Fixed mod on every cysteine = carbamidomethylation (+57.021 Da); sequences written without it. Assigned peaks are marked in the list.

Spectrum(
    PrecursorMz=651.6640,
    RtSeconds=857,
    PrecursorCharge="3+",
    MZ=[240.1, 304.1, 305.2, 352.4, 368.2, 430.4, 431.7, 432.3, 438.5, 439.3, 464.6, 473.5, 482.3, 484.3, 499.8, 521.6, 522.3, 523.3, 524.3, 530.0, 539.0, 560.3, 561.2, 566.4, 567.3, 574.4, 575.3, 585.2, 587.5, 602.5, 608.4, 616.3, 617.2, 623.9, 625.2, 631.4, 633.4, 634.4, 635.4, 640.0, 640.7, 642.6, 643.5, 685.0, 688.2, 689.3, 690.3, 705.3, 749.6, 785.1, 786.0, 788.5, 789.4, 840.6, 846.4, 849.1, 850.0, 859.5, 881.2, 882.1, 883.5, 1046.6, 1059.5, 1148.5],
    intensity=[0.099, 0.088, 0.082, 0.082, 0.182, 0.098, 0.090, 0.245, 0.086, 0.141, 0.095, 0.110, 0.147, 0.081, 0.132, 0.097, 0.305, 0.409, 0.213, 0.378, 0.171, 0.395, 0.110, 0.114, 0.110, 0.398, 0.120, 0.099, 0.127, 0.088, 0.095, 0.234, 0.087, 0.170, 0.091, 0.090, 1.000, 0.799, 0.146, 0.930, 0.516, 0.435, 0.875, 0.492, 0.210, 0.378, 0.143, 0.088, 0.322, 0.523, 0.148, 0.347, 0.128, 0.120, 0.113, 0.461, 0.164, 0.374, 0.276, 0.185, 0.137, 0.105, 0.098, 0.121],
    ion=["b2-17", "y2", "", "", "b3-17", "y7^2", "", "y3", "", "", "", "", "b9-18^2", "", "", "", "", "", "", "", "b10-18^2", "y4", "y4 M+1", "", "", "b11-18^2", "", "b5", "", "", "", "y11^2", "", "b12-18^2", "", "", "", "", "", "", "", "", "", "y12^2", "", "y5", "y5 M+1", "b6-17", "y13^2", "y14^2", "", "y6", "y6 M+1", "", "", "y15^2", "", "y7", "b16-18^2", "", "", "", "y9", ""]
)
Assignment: QQQAEHATSLAVEKQER 0.99
Mods: none | Residues whose order the peaks leave open: A7-T8, S9-L10, E16-R17

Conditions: Source species: Rattus norvegicus. Recorded for this sample: strain: Brown Norway; material: retina. For digestion, trypsin was used. These spectra were measured on LTQ Orbitrap Velos. Fragment tolerance: 0.5 m/z.